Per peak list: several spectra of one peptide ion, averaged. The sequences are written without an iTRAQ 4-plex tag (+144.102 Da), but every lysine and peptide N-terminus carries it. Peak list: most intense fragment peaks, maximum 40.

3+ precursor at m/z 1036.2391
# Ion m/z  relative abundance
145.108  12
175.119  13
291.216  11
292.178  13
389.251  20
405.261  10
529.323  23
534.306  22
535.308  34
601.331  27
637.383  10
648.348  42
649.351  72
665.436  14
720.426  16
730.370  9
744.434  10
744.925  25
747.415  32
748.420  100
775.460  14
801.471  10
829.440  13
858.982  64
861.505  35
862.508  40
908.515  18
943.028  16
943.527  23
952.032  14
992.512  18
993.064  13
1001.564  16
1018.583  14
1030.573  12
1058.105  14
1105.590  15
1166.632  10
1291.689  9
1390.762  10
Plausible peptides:
1. RLDFVPEKSQIDVSVIYVEPDTLR, very high
Modifications: only the fixed ones | Molecular formula: C135[13C]6H228N34[15N]2O42 | Calculated monoisotopic mass: 3105.6954 Da | Explained intensity: 47% | Bond coverage: 16 of 23
Peaks accounted for: 858.982 b(12)++, 601.331 y(5)+, 744.925 b(10)++, 943.527 b(14)-NH3++, 529.323 b(3)+, 389.251 y(3)+, 992.512 y(8)+, 908.515 b(13)++, 1001.564 b(7)+, 943.028 b(14)-H2O++, 1105.590 y(9)+, 952.032 b(14)++, 1058.105 b(16)++, 775.460 b(5)+, 829.440 y(7)+, 175.119 y(1)+, 145.108 cleaved tag, 1030.573 prec-NH3+++, 1390.762 y(12)+, 801.471 b(11)++, 637.383 b(8)++, 1166.632 y(19)++, 730.370 y(6)+, 1291.689 y(11)+

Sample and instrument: In terms of species, the sample is from Plasmodium falciparum. Fragmented using HCD.